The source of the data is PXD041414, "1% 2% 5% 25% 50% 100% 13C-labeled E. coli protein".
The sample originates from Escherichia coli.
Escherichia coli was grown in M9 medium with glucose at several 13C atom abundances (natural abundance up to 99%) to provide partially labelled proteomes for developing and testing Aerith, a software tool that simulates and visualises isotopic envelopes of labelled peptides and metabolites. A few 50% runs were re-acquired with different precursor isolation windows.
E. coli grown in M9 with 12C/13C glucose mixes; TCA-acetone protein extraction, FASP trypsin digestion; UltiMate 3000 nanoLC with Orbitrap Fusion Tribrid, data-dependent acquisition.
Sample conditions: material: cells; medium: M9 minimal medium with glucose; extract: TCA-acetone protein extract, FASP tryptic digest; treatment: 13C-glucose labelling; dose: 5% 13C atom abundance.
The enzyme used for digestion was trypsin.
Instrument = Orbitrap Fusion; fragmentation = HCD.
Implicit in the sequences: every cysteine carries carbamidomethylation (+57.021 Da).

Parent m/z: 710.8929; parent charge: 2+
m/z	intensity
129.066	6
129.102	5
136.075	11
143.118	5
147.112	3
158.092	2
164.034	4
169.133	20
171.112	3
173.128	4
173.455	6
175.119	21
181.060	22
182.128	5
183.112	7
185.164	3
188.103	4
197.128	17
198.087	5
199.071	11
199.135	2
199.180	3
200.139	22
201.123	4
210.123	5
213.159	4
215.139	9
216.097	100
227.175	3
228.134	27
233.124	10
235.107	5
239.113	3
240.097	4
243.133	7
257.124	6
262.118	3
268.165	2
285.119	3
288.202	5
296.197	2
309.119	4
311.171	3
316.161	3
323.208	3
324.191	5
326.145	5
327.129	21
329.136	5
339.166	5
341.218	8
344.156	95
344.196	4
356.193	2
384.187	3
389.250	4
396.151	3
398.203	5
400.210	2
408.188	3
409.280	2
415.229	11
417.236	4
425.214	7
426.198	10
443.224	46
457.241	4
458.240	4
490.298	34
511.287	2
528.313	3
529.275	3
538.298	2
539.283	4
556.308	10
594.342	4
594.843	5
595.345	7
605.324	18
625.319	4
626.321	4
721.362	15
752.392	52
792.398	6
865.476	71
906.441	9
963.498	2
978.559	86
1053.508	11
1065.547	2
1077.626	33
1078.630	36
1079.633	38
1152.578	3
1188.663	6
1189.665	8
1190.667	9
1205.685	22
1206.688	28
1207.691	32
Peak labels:
mz,ion
175.119,y1
288.202,y2
389.250,y3
490.298,y4
605.324,y5
752.392,y6
865.476,y7
978.559,y8
1077.626,y9
1205.685,y10
216.097,b2
344.156,b3
443.224,b4
556.308,b5
158.092,y1-NH3
1188.663,y10-NH3
594.342,y10-H2O++
198.087,b2-H2O
199.071,b2-NH3
326.145,b3-H2O
327.129,b3-NH3
425.214,b4-H2O
426.198,b4-NH3
538.298,b5-H2O
539.283,b5-NH3
188.103,a2
316.161,a3
415.229,a4
528.313,a5
185.164,int VI-CO
197.128,int TL-H2O
199.180,int II-CO
200.139,int QV-CO
213.159,int VI
215.139,int TL
227.175,int II
228.134,int QV
257.124,int QQ
341.218,int QVI
356.193,int QQV
594.843,y10-H2O++ isotope
595.345,y10-H2O++ 2nd isotope
1078.630,y9 isotope
1079.633,y9 2nd isotope
1189.665,y10-NH3 isotope
1190.667,y10-NH3 2nd isotope
1206.688,y10 isotope
1207.691,y10 2nd isotope
Peptide call: SQQVIIFDTTLR (0.99)
Precursor error: -0.7 ppm; Intensity explained: 78%; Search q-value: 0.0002; Organism: Escherichia coli
Likely also present: GIPVFNAPFSNTR, 2+, precursor 710.37. Ions: b2 171.112, b3 268.165, y6 721.362, y7 792.398, y8 906.441, y9 1053.508, y10 1152.578